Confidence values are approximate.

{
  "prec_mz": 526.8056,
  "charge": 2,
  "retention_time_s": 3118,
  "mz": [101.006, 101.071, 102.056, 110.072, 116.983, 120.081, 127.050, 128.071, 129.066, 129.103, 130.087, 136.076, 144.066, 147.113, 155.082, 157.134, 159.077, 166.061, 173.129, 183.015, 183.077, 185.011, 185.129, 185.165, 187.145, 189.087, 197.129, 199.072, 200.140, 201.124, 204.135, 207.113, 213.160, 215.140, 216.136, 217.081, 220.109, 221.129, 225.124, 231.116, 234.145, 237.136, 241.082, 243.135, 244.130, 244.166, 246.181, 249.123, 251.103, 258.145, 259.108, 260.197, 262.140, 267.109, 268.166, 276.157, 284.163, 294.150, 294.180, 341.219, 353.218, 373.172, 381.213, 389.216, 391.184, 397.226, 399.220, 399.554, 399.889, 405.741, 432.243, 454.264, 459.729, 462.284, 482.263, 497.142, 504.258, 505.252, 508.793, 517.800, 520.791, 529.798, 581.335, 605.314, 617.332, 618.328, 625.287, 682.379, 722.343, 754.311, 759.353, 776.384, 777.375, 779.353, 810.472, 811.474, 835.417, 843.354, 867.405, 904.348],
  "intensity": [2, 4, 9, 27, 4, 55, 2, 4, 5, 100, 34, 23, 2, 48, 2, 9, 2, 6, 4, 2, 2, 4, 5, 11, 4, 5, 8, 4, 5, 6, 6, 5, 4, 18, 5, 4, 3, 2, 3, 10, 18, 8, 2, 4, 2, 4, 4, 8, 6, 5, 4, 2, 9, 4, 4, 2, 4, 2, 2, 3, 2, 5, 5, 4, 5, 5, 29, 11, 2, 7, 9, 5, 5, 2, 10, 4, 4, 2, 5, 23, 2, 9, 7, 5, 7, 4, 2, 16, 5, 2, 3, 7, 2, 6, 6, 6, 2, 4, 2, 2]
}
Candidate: ELKTVTFSK
Probability correct: 99%
Mods: none; Molecular formula: C48H81N11O15; Monoisotopic mass: 1051.5914 Da; Precursor mass error: +5.0 ppm; Matched intensity: 49%; From protein: Delta(3,5)-Delta(2,4)-dienoyl-CoA isomerase, mitochondrial (ECH1, Q13011); Position in protein: 319-327; Organism: Homo sapiens
Labelled peaks: a1+ at 102.056, imm. F at 120.081, y1-H2O+ at 129.103, y1-NH3+ at 130.087, y1+ at 147.113, a2+ at 215.140, y2-H2O+ at 216.136, b2-H2O+ at 225.124, y2+ at 234.145, b2+ at 243.135, b3-H2O+ at 353.218, y3+ at 381.213, y7-NH3++ at 397.226, y7++ at 405.741, b4-H2O+ at 454.264, y8++ at 462.284, y4+ at 482.263, precursor-H2O++ at 517.800, y5+ at 581.335, y6+ at 682.379, y7+ at 810.472, y7+ M+1 at 811.474

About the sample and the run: Species sampled: Homo sapiens. Conditions of this sample: method: Q Exactive, LC-MS/MS. Proteins were digested with trypsin. Fragment ions were generated by HCD.